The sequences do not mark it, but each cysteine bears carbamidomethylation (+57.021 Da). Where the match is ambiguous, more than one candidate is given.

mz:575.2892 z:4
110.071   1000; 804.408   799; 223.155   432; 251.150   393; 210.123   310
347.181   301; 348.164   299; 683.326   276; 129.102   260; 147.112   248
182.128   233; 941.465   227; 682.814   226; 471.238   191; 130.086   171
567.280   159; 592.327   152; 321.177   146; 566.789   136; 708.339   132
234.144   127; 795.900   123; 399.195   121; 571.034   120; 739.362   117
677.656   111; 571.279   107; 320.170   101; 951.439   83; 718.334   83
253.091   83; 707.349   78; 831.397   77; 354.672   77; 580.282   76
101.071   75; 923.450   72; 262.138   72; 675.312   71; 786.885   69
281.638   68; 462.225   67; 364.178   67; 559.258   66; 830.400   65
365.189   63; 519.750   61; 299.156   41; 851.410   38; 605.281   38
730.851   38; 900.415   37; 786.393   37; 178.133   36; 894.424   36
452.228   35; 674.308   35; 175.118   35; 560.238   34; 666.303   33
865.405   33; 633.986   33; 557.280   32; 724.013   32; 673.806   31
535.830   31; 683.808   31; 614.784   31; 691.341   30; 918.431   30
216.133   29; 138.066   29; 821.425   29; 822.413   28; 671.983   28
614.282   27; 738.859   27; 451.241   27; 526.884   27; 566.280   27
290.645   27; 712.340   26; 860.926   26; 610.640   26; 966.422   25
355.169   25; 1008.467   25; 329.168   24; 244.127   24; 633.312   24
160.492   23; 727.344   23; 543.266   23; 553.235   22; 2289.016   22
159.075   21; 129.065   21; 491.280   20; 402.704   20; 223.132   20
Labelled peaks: 147.112: y1+ +K, 262.138: y2+ +D, 399.195: y3+ +H, 727.344: y6+ +GRD, 364.178: y6++, 614.282: y10++, 682.814: y11++ +H, 739.362: y12++ +L, 795.900: y13++ +L, 683.326: y18+++, 251.150: b2+ +HL, 365.189: b4+ +GG, 452.228: b5+ +S, 580.282: b6+ +Q, 290.645: b6++, 708.339: b7+ +Q, 354.672: b7++, 821.425: b8+ +L, 786.393: b14++, 633.986: b17+++ +GRD, 129.102: y1-H2O+, 130.086: y1-NH3+, 244.127: y2-H2O+, 355.169: y6-H2O++, 966.422: y8-H2O+, 605.281: y10-H2O++, 673.806: y11-H2O++, 674.308: y11-NH3++, 730.851: y12-NH3++, 786.885: y13-H2O++, 851.410: y14-NH3++, 347.181: b4-H2O+, 281.638: b6-H2O++, 804.408: b8-NH3+, 402.704: b8-NH3++, 941.465: b17-H2O++, 223.155: a2+, 571.034: parent-NH3++++, 253.091: HN(deam) internal, 101.071: Imm-Q, 110.071: Imm-H, 614.784: y10++ isotope
Proposed peptide: HLGGSQQLLHN(deam)KQEGRDHDK
How sure: likely, 80%
Other possibilities: HLGGSQQLLHNKQ(deam)EGRDHDK [long shot, 15%]
The site of the modification is ambiguous.
From protein: Semenogelin-1 (SEMG1, P04279)

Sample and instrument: Origin (species): Homo sapiens. The sample: material: ejaculated spermatozoa. Digestion of the proteins employed trypsin. Precursor fragmentation: HCD.